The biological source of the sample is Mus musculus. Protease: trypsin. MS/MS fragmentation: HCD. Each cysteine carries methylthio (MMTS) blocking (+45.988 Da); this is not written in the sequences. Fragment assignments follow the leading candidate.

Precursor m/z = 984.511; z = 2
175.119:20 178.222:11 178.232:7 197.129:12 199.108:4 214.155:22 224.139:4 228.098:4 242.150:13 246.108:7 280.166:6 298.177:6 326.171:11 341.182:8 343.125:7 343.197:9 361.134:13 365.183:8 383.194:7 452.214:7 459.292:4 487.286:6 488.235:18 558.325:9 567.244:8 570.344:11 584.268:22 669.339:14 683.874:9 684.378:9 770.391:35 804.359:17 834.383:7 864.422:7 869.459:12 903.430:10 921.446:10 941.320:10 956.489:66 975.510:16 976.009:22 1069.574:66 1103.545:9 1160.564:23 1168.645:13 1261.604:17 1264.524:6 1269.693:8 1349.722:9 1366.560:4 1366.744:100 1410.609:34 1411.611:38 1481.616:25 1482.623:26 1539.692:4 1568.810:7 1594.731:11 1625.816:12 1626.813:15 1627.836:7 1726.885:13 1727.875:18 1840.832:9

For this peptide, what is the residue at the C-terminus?
R, arginine.

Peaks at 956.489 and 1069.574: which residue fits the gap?
The distance between the peaks is 113.085, which fits the residue mass of leucine or isoleucine (L/I), 113.084.

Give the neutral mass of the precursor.
With 1.00728 as the proton mass, (m/z − 1.00728) × 2 = 1967.007 Da.

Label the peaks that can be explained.
y1+ at 175.119; internal PT at 199.108; a2+ at 214.155; b2-H2O+ at 224.139; internal TGS-H2O at 228.098; b2+ at 242.150; internal TGS at 246.108; internal PTV-H2O at 280.166; internal PTV at 298.177; b3-NH3+ at 326.171; b3+ at 343.197; internal TGSD at 361.134; b4-NH3+ at 383.194; b6-H2O+ at 584.268; y6+ at 669.339; y13++ at 683.874; y13++ isotope at 684.378; y7+ at 770.391; y8+ at 869.459; y9+ at 956.489; precursor-H2O++ at 975.510; precursor-H2O++ isotope at 976.009; y10+ at 1069.574; y11+ at 1168.645; y12+ at 1269.693; y13-NH3+ at 1349.722; y13+ at 1366.744; y15+ at 1568.810; y16+ at 1625.816; y16+ isotope at 1626.813; y17+ at 1726.885; y17+ isotope at 1727.875

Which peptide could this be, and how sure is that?
QLTGSDPTVISVTGSHVNR, confident